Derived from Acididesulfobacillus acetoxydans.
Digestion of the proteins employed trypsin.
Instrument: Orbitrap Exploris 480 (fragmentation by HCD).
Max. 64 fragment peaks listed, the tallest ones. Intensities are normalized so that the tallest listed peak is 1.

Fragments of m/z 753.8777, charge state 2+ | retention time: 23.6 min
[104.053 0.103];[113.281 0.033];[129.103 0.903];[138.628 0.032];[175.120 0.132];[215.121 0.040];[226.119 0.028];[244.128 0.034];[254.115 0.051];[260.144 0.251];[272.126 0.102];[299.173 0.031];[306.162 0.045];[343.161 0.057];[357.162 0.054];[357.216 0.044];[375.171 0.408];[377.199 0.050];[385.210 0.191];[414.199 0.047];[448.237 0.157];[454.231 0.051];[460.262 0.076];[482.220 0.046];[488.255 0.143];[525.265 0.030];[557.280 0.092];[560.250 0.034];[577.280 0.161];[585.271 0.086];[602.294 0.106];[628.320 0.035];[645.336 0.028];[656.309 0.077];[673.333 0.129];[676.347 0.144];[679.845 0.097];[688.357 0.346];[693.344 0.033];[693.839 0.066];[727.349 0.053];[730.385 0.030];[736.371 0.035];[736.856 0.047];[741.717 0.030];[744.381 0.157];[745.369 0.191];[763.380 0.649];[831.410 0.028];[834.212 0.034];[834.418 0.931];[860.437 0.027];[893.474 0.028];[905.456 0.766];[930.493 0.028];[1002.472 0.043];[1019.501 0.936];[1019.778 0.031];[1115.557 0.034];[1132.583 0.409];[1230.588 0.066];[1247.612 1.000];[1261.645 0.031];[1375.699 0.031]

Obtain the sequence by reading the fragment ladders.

The uncharged mass of the precursor at m/z 753.8777 (2+) is 1505.741 Da.

Take water plus a proton (19.018) as the start and read the y series from the C-terminus:
y1 175.120: +156.102 = R
y2 306.162: +131.042 = M
y3 377.199: +71.037 = A
y4 448.237: +71.038 = A
y5 577.280: +129.043 = E
y6 676.347: +99.067 = V
y7 763.380: +87.033 = S
y8 834.418: +71.038 = A
y9 905.456: +71.038 = A
y10 1019.501: +114.045 = N
y11 1132.583: +113.082 = L/I
y12 1247.612: +115.029 = D
y13 1375.699: +128.087 = K
Step from the final y ion to the whole peptide (MH+): 131.05 = M

b series | from N-terminus | start H+ (1.007):
b2 260.144: +259.137 = perhaps K + M (order unknown)
b3 375.171: +115.027 = D
b4 488.255: +113.084 = L/I
b5 602.294: +114.039 = N
b6 673.333: +71.039 = A
b7 744.381: +71.048 = A
b8 831.410: +87.029 = S

Peptide match MKDLNAASVEAAMR; calc. mass 1505.733 Da. Telling L from I takes more than these masses.

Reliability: secure, 99%
Peak assignments: [(175.120, "y(1)"), (306.162, "y(2)"), (377.199, "y(3)"), (448.237, "y(4)"), (577.280, "y(5)"), (676.347, "y(6)"), (763.380, "y(7)"), (834.418, "y(8)"), (905.456, "y(9)"), (1019.501, "y(10)"), (1132.583, "y(11)"), (1247.612, "y(12)"), (1375.699, "y(13)"), (688.357, "y(13)^2"), (260.144, "b(2)"), (375.171, "b(3)"), (488.255, "b(4)"), (602.294, "b(5)"), (673.333, "b(6)"), (744.381, "b(7)"), (831.410, "b(8)"), (560.250, "y(5)-NH3"), (1002.472, "y(10)-NH3"), (1115.557, "y(11)-NH3"), (1230.588, "y(12)-NH3"), (679.845, "y(13)-NH3^2"), (357.162, "b(3)-H2O"), (585.271, "b(5)-NH3"), (656.309, "b(6)-NH3"), (727.349, "b(7)-NH3"), (460.262, "a(4)"), (745.369, "prec-NH3^2"), (244.128, "int. KD"), (254.115, "int. EAA-H2O"), (272.126, "int. EAA"), (299.173, "int. LNA"), (343.161, "int. DLN"), (357.216, "int. KDL"), (414.199, "int. DLNA"), (104.053, "M immonium")]